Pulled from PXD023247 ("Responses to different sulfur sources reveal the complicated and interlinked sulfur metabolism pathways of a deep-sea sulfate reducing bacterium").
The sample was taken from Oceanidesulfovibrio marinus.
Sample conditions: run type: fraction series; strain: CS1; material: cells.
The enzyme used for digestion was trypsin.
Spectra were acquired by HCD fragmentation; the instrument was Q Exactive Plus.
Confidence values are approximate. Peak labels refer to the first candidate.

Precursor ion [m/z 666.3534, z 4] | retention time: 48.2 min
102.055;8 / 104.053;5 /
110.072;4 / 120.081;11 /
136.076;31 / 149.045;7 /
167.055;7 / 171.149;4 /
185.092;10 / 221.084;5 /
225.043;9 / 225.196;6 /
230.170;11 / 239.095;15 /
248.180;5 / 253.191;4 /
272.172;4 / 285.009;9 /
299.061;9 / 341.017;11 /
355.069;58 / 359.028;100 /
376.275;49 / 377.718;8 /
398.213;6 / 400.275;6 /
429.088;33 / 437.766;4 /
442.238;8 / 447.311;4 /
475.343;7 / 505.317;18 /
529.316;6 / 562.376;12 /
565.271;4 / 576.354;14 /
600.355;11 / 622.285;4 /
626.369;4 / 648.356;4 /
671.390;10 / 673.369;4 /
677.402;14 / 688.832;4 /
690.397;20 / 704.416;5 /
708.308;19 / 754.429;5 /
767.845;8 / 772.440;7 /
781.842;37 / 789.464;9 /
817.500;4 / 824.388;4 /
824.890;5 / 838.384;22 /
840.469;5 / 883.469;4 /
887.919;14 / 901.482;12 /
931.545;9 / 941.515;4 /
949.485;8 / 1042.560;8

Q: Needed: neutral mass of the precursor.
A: With 1.00728 as the proton mass, (m/z − 1.00728) × 4 = 2661.384 Da.

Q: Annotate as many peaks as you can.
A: y1 at 376.275, y2 at 475.343, y3 at 562.376, y4 at 677.402, y5 at 840.469, y6 at 941.515, y7 at 1042.560, b3 at 529.316, b4 at 600.355, b5 at 671.390, b6 at 772.440, b7 at 901.482, b6-H2O at 754.429, b7-H2O at 883.469, imm(E) at 102.055, imm(Y) at 136.076, tag ion at 230.170

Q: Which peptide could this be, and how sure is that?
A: [+229.1629]-DALAATEYSGEGLITTYDSVK[+229.1629] (prob. 99%)

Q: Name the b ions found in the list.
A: b3, b4, b5, b6 and b7.